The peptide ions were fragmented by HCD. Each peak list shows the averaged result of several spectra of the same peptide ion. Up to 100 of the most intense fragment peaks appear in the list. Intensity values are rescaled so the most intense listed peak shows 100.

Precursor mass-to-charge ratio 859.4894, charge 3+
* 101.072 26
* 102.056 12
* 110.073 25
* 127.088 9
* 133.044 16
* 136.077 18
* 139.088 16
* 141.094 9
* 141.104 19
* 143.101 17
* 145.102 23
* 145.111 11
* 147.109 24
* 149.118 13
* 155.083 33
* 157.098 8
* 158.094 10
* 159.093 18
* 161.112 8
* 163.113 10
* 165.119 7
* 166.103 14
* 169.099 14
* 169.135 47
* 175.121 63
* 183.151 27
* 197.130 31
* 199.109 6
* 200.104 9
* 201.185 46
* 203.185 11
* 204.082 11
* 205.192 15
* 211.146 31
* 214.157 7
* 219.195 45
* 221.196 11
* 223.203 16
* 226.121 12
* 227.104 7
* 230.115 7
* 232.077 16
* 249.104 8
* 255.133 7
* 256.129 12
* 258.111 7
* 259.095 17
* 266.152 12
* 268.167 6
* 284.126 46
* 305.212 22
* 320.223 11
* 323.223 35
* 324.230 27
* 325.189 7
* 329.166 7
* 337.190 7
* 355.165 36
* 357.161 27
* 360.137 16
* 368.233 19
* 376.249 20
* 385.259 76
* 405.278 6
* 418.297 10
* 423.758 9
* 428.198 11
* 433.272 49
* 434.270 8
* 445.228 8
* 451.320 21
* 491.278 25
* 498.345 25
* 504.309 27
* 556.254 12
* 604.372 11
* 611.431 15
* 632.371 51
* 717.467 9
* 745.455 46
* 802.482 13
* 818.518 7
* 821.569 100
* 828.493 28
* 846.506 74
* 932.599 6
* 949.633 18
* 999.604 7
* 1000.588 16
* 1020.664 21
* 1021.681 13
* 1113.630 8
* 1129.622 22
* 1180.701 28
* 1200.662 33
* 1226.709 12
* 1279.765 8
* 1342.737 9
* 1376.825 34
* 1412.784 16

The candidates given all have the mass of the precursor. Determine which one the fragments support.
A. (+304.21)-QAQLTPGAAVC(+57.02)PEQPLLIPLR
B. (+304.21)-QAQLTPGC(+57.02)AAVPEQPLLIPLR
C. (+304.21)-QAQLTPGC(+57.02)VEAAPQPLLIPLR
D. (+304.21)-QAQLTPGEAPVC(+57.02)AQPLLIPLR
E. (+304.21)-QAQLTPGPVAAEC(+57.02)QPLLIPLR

D
The b and y ion matches total 12 for A, 12 for B, 12 for C, 18 for D and 12 for E.

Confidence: 0.99
Assigned peaks: 175.121 = y1, 385.259 = y3, 498.345 = y4, 611.431 = y5, 821.569 = y7, 949.633 = y8, 1020.664 = y9, 1180.701 = y10, 1279.765 = y11, 1376.825 = y12, 433.272 = b1, 504.309 = b2, 632.371 = b3, 745.455 = b4, 846.506 = b5, 1000.588 = b7, 1129.622 = b8, 1200.662 = b9, 158.094 = y1-NH3, 368.233 = y3-NH3, 932.599 = y8-NH3, 828.493 = b5-H2O, 405.278 = a1, 604.372 = a3, 717.467 = a4, 818.518 = a5, 256.129 = int(TPG), 258.111 = int(GEA), 268.167 = int(APV), 284.126 = int(PGE), 324.230 = int(PLL), 355.165 = int(PGEA), 357.161 = int(PVC(+57.02)), 360.137 = int(C(+57.02)AQ), 428.198 = int(APVC(+57.02)), 556.254 = int(PVC(+57.02)AQ), 101.072 = imm(Q), 102.056 = imm(E), 133.044 = imm(C(cam)), 305.212 = whole tag, 434.270 = b1 isotope, 1021.681 = y9 isotope